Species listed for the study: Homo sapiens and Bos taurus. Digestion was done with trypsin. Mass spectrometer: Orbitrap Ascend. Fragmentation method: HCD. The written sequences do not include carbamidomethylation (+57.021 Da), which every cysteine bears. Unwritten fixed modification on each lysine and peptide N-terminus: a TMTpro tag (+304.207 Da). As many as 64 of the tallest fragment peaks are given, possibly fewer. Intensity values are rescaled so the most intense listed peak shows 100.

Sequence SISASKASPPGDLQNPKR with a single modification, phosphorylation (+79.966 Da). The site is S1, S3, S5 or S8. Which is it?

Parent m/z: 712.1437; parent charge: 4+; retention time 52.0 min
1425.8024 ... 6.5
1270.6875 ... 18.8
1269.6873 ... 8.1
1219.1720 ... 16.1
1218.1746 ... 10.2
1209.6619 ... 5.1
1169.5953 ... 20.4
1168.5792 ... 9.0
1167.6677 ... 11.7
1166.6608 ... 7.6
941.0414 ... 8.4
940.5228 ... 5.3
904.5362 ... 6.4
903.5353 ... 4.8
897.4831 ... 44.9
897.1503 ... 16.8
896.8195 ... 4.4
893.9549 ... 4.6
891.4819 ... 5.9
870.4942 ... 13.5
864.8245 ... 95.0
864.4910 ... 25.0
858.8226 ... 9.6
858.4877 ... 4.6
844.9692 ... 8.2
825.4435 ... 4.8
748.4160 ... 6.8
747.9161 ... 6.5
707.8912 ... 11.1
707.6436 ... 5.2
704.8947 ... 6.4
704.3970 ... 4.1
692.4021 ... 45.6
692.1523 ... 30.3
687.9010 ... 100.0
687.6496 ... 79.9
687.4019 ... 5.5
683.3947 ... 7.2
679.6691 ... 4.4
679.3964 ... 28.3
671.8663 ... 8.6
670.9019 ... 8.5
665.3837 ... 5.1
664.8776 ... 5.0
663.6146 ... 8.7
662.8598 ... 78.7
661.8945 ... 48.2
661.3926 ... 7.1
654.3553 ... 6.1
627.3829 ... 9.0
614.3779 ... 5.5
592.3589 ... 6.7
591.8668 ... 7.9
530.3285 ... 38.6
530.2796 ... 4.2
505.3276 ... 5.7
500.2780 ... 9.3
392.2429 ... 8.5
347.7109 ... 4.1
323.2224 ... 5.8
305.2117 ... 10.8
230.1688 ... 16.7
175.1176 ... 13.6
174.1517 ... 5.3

Agreement with b6 2+ at 591.8668 and b7 2+ at 627.3829 is found for S8 but not for S5. There is a fit between b6 2+ at 591.8668, b3 at 592.3589 and b7 2+ at 627.3829 and S8, and none between b6 2+ at 591.8668, b3 at 592.3589 and b7 2+ at 627.3829 and S3. Modification at S8 explains b1 at 392.2429, b6 2+ at 591.8668 and b7 2+ at 627.3829; modification at S1 does not. Modified at S8: SISASKAS[+79.9663]PPGDLQNPKR.

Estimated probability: 0.98
Fragment matches:
m/z 175.1176: y1
m/z 305.2117: whole tag
m/z 392.2429: b1
m/z 505.3276: b2
m/z 530.3285: y6 2+
m/z 591.8668: b6 2+
m/z 592.3589: b3
m/z 627.3829: b7 2+
m/z 661.8945: b8-H3PO4 2+
m/z 664.8776: y9 2+
m/z 665.3837: y9 2+ M+1
m/z 687.6496: prec-H3PO4 4+
m/z 687.9010: prec-H3PO4 4+ M+1
m/z 704.3970: y10-H2O 2+
m/z 704.8947: y10-NH3 2+
m/z 707.6436: prec-H2O 4+
m/z 707.8912: prec-NH3 4+
m/z 747.9161: y11-H3PO4 2+
m/z 748.4160: y11-H3PO4 2+ M+1
m/z 844.9692: b12-H3PO4 2+
m/z 893.9549: b12 2+
m/z 1425.8024: y10